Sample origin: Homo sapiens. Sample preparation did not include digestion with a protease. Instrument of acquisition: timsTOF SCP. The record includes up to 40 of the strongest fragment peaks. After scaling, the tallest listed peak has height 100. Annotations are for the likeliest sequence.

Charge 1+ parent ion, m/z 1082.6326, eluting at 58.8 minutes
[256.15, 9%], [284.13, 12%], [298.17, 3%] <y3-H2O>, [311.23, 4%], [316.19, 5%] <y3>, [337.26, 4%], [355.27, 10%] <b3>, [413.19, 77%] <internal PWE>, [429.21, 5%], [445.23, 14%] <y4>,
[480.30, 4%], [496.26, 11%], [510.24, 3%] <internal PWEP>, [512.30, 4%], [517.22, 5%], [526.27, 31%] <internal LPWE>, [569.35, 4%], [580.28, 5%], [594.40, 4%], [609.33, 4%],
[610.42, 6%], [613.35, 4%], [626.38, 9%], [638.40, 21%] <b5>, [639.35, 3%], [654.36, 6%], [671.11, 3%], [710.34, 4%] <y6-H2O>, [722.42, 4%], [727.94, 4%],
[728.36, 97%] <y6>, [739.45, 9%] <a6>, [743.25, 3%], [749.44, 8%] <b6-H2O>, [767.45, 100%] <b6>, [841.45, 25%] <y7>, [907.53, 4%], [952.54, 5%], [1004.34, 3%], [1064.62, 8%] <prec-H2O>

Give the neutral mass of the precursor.
Subtract 1.00728 from the m/z and multiply the result by 1: 1081.625 Da.

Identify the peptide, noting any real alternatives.
KLLPWEPSL [99%]

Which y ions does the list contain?
y3, y4, y6 and y7.

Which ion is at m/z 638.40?
m/z 638.40 is assigned as b5, that is, the first 5 residues (KLLPW), charge 1+.